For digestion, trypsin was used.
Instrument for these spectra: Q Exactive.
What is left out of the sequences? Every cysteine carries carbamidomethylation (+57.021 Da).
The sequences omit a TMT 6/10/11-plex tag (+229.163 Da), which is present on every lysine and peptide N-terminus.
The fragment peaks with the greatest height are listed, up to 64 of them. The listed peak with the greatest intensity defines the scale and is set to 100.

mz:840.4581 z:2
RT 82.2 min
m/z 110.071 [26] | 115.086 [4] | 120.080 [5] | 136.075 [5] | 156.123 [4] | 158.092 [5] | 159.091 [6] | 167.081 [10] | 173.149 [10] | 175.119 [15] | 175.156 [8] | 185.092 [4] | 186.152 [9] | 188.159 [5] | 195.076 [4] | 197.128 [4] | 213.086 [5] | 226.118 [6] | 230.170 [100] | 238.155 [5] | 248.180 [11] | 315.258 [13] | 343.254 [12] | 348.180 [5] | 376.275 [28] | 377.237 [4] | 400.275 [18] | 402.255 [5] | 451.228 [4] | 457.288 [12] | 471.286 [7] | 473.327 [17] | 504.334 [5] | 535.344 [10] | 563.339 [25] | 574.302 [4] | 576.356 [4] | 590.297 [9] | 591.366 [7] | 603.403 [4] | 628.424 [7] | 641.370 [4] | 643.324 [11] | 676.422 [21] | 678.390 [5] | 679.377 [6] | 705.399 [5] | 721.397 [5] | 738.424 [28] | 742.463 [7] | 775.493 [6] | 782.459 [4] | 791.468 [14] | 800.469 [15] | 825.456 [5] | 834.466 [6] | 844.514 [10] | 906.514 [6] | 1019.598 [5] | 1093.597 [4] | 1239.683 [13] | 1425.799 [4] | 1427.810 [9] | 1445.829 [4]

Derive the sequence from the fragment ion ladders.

The neutral mass calculated from the precursor m/z 840.4581 and charge 2+ is 1678.902 Da.

We read the y series from the C-terminus, starting from water plus a proton (19.018):
y1 175.119: +156.101 = R
y 641.370: +466.251 = residues not identified by this step
y 738.424: +97.054 = P
Gap from the last y ion to MH+: 941.48 = residues not identified by this step

For the b series, read from the N-terminus and start from a proton (1.007):
b1 343.254: +342.247 = L/I with the terminal +229.16
b2 400.275: +57.021 = G
b3 563.339: +163.064 = Y
b4 676.422: +113.083 = L/I
b5 775.493: +99.071 = V

Between the cleavages of b 775.493 and y 738.424, by the precursor mass: 167.00 = S(+79.97)

Reading, N- to C-terminus: LGYLVS(ph)P[466.251 Da]R (unresolved stretches are given as masses). L = Leu or Ile.

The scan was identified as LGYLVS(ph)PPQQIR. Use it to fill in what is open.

466.251 = PQQI (calculated 466.254)
Total: 1678.901 Da calculated, 1678.902 Da from the precursor.

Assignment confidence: very strong, 99%
Peak assignments: 136.08 = Y immonium, 158.09 = y(1)-NH3, 175.12 = y(1), 230.17 = cleaved tag, 315.26 = a(1), 343.25 = b(1), 400.28 = b(2), 451.23 = internal PPQQ, 535.34 = a(3), 563.34 = b(3), 641.37 = y(5), 676.42 = b(4), 721.40 = y(6)-NH3, 738.42 = y(6), 775.49 = b(5), 791.47 = p-H3PO4²⁺, 844.51 = b(6)-H3PO4, 906.51 = y(8)-H3PO4, 1019.60 = y(9)-H3PO4, 1239.68 = y(11)-H3PO4